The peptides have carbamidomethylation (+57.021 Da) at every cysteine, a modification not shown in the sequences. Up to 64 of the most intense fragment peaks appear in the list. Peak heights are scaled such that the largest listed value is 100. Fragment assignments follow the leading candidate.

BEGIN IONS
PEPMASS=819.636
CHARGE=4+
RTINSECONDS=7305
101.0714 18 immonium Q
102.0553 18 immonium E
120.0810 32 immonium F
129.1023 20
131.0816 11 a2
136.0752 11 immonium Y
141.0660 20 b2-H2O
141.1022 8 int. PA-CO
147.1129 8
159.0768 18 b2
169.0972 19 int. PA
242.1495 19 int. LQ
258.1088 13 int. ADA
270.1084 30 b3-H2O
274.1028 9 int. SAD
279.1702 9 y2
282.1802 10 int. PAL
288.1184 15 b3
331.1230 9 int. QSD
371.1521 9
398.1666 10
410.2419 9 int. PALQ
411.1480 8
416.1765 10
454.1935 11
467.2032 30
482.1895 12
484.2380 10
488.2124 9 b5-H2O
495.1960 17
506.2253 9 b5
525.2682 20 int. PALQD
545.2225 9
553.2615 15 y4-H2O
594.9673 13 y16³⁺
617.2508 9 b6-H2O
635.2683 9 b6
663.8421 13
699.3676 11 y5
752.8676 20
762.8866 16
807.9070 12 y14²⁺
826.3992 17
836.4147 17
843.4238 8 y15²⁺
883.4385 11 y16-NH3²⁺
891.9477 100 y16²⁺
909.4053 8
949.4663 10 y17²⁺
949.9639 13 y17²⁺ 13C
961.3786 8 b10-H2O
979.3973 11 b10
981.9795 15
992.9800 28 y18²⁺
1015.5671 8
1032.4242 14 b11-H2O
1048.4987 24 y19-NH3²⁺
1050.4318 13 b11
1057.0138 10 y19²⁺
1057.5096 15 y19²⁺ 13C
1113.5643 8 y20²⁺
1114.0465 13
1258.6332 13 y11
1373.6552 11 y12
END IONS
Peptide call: GTEFAESADAALQSDPALQDAGDTSKKEYFI (confident)
Modifications: none | Molecular formula: C142H215N35O54 | Monoisotopic mass: 3274.5154 Da | Bonds covered: 16 of 30 | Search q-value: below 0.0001 | Organism: Mus musculus | Observed mass: 3274.515 Da | Order taken from the database: G1-T2, F4-A5, S7-A10, L18-Q19, A21-K26, K27-Y29, F30-I31

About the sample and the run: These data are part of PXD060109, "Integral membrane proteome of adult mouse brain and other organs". Sample species: Mus musculus. Conditions of this sample: genotype: wild type; material: heart; extract: integral membrane fraction (carbonate-extracted); time: adult. enzyme=trypsin.